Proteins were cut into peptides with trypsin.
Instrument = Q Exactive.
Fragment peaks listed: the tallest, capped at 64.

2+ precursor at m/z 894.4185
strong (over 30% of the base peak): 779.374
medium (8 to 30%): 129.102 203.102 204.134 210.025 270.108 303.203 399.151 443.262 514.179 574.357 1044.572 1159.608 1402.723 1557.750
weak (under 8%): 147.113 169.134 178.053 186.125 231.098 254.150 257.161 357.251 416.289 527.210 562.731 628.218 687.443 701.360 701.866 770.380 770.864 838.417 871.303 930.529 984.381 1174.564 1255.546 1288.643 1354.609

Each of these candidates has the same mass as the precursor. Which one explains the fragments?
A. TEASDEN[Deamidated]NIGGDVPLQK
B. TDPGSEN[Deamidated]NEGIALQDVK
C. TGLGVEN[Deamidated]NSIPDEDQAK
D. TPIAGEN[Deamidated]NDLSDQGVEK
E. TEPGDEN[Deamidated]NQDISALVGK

TEPGDEN[Deamidated]NQDISALVGK, option E. Totals of matched b and y ions: 4 for A, 1 for B, 1 for C, 1 for D and 13 for E.

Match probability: 95%
Ion assignments:
  147.113 y1
  204.134 y2
  303.203 y3
  416.289 y4
  574.357 y6
  687.443 y7
  930.529 y9
  1044.572 y10
  1159.608 y11
  1288.643 y12
  1557.750 y15
  779.374 y15(2+)
  231.098 b2
  129.102 y1-H2O
  186.125 y2-H2O
  770.864 y15-NH3(2+)
  203.102 a2
  270.108 internal PGD
  399.151 internal EPGD
  514.179 internal PGDEN[Deamidated]